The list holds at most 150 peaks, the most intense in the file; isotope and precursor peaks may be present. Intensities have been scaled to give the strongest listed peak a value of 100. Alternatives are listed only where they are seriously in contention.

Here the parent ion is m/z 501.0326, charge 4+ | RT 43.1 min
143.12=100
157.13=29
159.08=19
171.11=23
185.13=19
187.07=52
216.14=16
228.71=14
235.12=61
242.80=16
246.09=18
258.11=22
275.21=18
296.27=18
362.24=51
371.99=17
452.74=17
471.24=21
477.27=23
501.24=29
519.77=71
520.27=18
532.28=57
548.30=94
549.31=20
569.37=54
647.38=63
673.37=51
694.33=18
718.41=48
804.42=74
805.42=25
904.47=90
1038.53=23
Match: LDKIVLNMGIGEAVADSKK (prob. 0.90)
Mods: none
Chemical formula: C87H153N23O28S
Precursor mass error: +1.8 ppm
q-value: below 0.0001
Protein match: Large ribosomal subunit protein uL5 (rplE, B8H4E6)
Neutral mass: 2000.101 Da
Residues whose order the peaks leave open: L1-V5, L6-I10, G11-E12
Peak identities: 548.30: y5; 904.47: y9; 647.38: y6; 569.37: b5; 362.24: y3; 718.41: y7; 477.27: y4; 258.11: int(GEA); 275.21: y2; 452.74: y9^2

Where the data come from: Species: Caulobacter vibrioides. Recorded for this sample: strain: NA1000 derivative; material: cells; extract: anti-FLAG co-immunoprecipitation after formaldehyde crosslinking. Digestion enzyme: trypsin. Which instrument and fragmentation? Q Exactive Plus and HCD.